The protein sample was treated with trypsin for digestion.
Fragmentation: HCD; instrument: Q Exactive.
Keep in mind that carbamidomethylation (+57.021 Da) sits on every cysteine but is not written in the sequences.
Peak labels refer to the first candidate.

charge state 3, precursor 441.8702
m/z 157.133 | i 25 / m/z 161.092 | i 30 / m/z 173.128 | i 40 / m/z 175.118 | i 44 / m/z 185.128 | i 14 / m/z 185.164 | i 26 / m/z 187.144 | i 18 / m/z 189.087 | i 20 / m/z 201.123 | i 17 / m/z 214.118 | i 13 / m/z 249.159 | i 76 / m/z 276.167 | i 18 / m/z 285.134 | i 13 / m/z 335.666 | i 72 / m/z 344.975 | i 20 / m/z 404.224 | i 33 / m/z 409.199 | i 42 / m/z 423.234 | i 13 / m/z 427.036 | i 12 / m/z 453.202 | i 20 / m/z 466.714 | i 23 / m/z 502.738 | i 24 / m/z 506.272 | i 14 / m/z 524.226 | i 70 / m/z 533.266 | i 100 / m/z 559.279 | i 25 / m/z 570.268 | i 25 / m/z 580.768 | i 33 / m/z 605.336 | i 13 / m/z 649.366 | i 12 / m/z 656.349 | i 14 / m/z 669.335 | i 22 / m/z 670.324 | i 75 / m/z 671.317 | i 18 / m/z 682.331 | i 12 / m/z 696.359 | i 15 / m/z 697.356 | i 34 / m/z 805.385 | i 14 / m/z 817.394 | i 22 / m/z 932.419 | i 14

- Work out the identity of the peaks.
  175.118	y1 +R
276.167	y2 +T
404.224	y3 +Q
533.266	y4 +E
670.324	y5 +H
335.666	y5++
817.394	y6 +F
409.199	y6++
932.419	y7 +D
466.714	y7++
524.226	y8++ +D
580.768	y9++ +L
249.159	a2
285.134	int(FH)

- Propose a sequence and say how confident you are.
  YLDDFHEQTR
Confidence: confident, 99%